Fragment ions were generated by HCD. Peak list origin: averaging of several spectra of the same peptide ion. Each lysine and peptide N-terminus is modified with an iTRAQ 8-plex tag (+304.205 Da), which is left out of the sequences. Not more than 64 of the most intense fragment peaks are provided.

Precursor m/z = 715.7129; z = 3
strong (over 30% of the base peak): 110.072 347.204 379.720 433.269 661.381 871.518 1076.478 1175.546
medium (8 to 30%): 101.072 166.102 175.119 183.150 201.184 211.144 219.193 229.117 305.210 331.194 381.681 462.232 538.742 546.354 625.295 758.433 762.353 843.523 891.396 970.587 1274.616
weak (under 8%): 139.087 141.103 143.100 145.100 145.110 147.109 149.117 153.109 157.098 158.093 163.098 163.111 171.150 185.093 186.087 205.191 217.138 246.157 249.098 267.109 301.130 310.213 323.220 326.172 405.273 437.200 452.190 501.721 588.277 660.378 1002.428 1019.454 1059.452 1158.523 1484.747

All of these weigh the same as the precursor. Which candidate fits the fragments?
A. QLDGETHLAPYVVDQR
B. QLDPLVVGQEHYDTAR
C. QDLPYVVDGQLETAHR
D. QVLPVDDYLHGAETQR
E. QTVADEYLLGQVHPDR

Best fit: B

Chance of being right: 99%
Annotation: b3 at 661.381, b1 at 433.269, b5 at 871.518, y9 at 1076.478, y3 at 347.204, imm H at 110.072, y10 at 1175.546, y1 at 175.119, y6 at 762.353, int(PL-CO) at 183.150, y5 at 625.295, int(PL) at 211.144, b6 at 970.587, b4 at 758.433, b2 at 546.354, y4 at 462.232, y7 at 891.396, y11 at 1274.616, imm Q at 101.072, y6++ at 381.681, whole tag at 305.210, int(LD) at 229.117, a5 at 843.523, y9++ at 538.742, y8 at 1019.454, int(PLV) at 310.213, y10++ at 588.277, int(GQ) at 186.087, y9-NH3 at 1059.452, a1 at 405.273, int(LDP) at 326.172, y13 at 1484.747, y1-NH3 at 158.093, int(VG) at 157.098, int(EH) at 267.109, y2 at 246.157, y8-NH3 at 1002.428, int(GQEH) at 452.190, y7-H2O++ at 437.200, int(EH-H2O) at 249.098, y8-NH3++ at 501.721, y10-NH3 at 1158.523, int(HY) at 301.130